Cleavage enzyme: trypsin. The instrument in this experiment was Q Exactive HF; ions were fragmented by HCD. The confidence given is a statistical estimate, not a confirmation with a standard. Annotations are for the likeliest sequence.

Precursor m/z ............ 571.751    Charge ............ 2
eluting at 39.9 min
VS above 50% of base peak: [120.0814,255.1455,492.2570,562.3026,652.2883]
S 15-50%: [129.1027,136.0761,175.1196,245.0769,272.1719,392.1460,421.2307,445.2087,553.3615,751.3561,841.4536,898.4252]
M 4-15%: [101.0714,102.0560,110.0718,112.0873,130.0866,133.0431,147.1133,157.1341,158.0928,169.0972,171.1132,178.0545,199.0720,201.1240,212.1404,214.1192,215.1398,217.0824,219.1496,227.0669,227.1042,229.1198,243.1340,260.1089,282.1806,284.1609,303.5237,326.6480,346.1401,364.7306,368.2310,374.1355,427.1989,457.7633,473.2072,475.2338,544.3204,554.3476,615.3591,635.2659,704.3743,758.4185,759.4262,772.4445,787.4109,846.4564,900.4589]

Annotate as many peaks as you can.
y1 175.1196
y4 492.2570
y5 652.2883
y5^2+ 326.6480
y6 751.3561
y7 898.4252
b2 245.0769
b3 392.1460
y1-NH3 158.0928
y4-NH3 475.2338
y5-NH3 635.2659
b2-H2O 227.0669
b3-H2O 374.1355
b4-H2O 473.2072
a1 102.0560
a2 217.0824
VC(cam) internal 260.1089
Imm-R-NH3 112.0873
Imm-F 120.0814
Imm-C(cam) 133.0431
Imm-Y 136.0761

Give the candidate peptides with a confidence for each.
1. EDFVC(cam)PGYR (confidence 99%)

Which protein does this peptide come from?
Pyruvate dehydrogenase E1 component subunit alpha (DFP98_109112, A0A3D9JTQ7, Cohnella phaseoli), residues 100 to 108.

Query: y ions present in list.
y1, y4, y5, y6 and y7.

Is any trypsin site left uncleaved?
Zero.

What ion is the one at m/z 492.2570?
The peak at m/z 492.2570 is assigned to y4, which represents the last 4 residues (PGYR), charge 1+.